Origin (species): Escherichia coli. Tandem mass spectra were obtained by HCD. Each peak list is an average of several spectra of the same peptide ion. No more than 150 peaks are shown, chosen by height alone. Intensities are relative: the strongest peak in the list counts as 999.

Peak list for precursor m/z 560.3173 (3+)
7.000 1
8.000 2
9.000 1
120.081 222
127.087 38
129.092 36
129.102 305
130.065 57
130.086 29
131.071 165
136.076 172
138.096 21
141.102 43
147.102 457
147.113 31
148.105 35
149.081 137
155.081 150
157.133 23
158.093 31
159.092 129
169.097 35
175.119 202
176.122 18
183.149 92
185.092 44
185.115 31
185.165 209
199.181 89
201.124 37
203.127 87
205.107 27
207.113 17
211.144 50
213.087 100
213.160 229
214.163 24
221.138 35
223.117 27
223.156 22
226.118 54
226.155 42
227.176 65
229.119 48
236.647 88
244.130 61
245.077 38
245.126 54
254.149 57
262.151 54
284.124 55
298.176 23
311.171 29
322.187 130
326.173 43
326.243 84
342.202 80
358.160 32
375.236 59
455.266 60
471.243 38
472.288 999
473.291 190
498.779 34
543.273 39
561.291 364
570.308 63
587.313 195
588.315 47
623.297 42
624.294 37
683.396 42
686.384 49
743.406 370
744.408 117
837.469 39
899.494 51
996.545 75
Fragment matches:
- 175.12: y1 +R
- 262.15: y2 +S
- 375.24: y3 +I
- 472.29: y4 +P
- 236.65: y4^2
- 587.31: y5 +D
- 686.38: y6 +V
- 743.41: y7 +G
- 899.49: y9 +GV
- 996.55: y10 +P
- 498.78: y10^2
- 213.16: b2 +VL
- 326.24: b3 +L
- 683.40: b6 +LDE
- 837.47: b8 +PG
- 158.09: y1-NH3
- 245.13: y2-NH3
- 455.27: y4-NH3
- 185.17: a2
- 127.09: internal PG-CO
- 155.08: internal PG
- 183.15: internal PI-CO
- 185.09: internal DP-CO
- 199.18: internal LL-CO
- 201.12: internal IS
- 211.14: internal PI
- 213.09: internal DP
- 227.18: internal LL
- 229.12: internal LD
- 245.08: internal DE
- 254.15: internal PGV
- 284.12: internal EPG
- 298.18: internal PIS
- 311.17: internal PGVG
- 326.17: internal DPI
- 342.20: internal LLD
- 358.16: internal LDE
- 471.24: internal LLDE
- 176.12: y1 13C
- 214.16: b2 13C
- 473.29: y4 13C
- 588.32: y5 13C
- 744.41: y7 13C
Interpretation: VLLLDEPGVGVDPISR [99%]
Chemical formula: C75H127N19O24
Explained intensity: 60%
Backbone bonds with an ion: 12 of 15
Source protein: Probable multidrug ABC transporter ATP-binding protein YbhF (ybhF, P0A9U1)
Position in protein: 159-174
Species: Escherichia coli
Residues whose order the peaks leave open: V1-L2, L4-E6